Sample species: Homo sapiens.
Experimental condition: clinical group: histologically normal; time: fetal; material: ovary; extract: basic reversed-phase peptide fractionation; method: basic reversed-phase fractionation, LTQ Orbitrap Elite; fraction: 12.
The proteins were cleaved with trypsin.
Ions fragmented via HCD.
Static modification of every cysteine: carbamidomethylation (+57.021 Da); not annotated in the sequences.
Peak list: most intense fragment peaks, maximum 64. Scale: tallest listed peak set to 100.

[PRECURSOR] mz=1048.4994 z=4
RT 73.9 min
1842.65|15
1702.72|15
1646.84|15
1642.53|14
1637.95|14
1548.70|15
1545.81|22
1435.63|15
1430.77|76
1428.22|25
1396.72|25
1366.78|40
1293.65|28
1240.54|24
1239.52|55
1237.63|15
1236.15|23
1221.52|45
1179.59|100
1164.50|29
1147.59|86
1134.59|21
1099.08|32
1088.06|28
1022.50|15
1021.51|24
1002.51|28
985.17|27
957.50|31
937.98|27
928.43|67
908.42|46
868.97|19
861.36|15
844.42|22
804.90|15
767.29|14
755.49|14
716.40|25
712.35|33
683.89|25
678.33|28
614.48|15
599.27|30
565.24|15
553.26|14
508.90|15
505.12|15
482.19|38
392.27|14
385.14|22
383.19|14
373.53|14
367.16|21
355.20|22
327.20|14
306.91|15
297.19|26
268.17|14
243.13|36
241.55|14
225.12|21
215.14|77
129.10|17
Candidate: ELASVNGHSGDDGPPGDDLPSGIEDITDPAKLITEIENM[+15.9949]R
Confidence in the match: highly likely, 90%
Modifications: oxidation on M39; Formula: C175H280N48O69S; Error: +2.1 ppm; Protein match: Pre-mRNA-processing factor 39 (PRPF39, Q86UA1); Protein positions: 271-310; Order not fixed by the main ion series: E1-L2, A3-G13, P15-D17, P20-I23, D25-I26, P29-K31, T34-E35, E37-R40
Peak identities: 215.14 is a2 | 225.12 is b2-H2O | 243.13 is b2 | 297.19 is PAK internal | 355.20 is LPSG internal | 367.16 is DGPP internal | 383.19 is b4-H2O | 385.14 is DDGP internal | 482.19 is PPGDD internal | 565.24 is y4 | 599.27 is PSGIED internal | 678.33 is y5 | 844.42 is y7-CH4SO | 908.42 is y7 | 937.98 is y16^2 | 957.50 is y8-CH4SO | 1002.51 is y17^2 | 1021.51 is y8 | 1134.59 is y9 | 1164.50 is b12-H2O | 1179.59 is y21^2 | 1221.52 is b13-H2O | 1236.15 is y22^2 | 1239.52 is b13 | 1293.65 is y23^2 | 1366.78 is y12-CH4SO | 1428.22 is y26^2 | 1430.77 is y12 | 1545.81 is y13 | 1646.84 is y14 | 1702.72 is b18-H2O